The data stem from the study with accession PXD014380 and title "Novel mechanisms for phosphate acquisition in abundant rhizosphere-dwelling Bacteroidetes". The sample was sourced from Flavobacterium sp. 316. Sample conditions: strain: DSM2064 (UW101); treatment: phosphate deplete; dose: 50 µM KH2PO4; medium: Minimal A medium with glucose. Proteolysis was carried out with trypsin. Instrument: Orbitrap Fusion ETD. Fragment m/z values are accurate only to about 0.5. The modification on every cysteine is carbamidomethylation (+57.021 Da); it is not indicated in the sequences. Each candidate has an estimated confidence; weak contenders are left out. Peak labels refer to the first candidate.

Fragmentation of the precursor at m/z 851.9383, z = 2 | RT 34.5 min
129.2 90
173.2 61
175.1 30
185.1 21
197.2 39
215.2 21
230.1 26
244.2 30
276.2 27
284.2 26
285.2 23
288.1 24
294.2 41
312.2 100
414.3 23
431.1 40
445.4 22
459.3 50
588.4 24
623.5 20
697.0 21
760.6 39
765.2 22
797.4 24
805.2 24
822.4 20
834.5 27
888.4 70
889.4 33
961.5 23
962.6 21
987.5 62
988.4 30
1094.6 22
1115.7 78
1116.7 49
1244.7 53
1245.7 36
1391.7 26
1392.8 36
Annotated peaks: {"288.1": "y2 +IR", "760.6": "y7", "888.4": "y8 +Q", "987.5": "y9 +V", "1115.7": "y10 +K", "1244.7": "y11 +E", "1391.7": "y12 +F", "312.2": "b3 +SSH", "459.3": "b4 +F", "588.4": "b5 +E", "294.2": "b3-H2O", "797.4": "b7-H2O", "284.2": "a3", "175.1": "y1 or b2", "765.2": "y13²⁺ or b14²⁺", "889.4": "y8 iso1", "988.4": "y9 iso1", "1116.7": "y10 iso1", "1245.7": "y11 iso1"}
Likeliest peptide: SSHFEKVQGVNAMIR
Probability: 99%
Other candidates: -
PTMs: none; Chemical formula: C73H119N23O22S; Error: -0.0 ppm; Intensity explained: 56%; Backbone bonds with an ion: 7 of 14; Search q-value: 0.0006